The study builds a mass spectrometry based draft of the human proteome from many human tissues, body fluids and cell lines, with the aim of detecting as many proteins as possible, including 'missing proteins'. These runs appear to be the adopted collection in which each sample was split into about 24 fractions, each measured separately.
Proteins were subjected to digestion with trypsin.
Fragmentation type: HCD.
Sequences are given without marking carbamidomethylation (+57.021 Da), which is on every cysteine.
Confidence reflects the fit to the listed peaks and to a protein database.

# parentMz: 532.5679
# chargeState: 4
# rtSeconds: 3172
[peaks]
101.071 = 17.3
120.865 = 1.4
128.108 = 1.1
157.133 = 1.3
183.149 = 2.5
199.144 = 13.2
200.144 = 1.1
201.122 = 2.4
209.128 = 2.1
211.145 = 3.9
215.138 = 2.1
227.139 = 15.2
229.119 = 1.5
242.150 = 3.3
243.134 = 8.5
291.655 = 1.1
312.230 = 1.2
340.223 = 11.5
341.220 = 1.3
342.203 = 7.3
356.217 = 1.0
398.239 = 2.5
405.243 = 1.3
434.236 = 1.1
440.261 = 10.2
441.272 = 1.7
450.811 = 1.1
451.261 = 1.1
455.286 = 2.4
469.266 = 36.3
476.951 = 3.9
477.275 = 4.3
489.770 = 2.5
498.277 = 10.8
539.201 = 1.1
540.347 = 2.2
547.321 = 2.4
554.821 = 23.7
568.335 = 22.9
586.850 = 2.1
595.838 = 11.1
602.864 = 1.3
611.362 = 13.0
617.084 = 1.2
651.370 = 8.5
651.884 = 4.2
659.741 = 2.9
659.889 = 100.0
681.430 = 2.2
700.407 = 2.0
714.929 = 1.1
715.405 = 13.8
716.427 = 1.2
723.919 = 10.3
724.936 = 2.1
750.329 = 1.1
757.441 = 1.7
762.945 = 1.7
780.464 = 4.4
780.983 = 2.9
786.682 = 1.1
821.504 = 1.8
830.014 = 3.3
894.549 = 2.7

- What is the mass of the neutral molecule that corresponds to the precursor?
  It comes to 2126.242 Da, via (m/z − 1.00728) × 4.

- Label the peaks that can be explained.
  398.239 y6²⁺, 498.277 y8²⁺ +AE, 554.821 y9²⁺ +I, 611.362 y10²⁺ +L, 659.889 y11²⁺ +P, 440.261 y11³⁺, 723.919 y12²⁺ +Q, 780.464 y13²⁺ +L, 227.139 b2 +(ac)-AL, 340.223 b3 +I, 469.266 b4 +E, 568.335 b5 +V, 489.770 y8-NH3²⁺, 651.370 y11-NH3²⁺, 715.405 y12-NH3²⁺, 209.128 b2-H2O, 199.144 a2, 312.230 a3, 441.272 a4, 183.149 int(PL-CO), 201.122 int(EV-CO), 211.145 int(PL), 215.138 int(IE-CO), 229.119 int(EV), 242.150 int(LQ), 243.134 int(IE), 341.220 int(VLQ), 342.203 int(IEV), 356.217 int(LIE), 455.286 int(LIEV), 101.071 Q immonium

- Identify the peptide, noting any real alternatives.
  {"(ac)-ALIEVLQPLIAEHQARRK": "99%"}

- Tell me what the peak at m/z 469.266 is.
  The ion observed at m/z 469.266 is b4. It represents the first 4 residues (ALIE), charge 1+.

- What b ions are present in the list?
  b2, b3, b4 and b5.

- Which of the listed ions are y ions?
  y6, y8, y9, y10, y11, y12 and y13.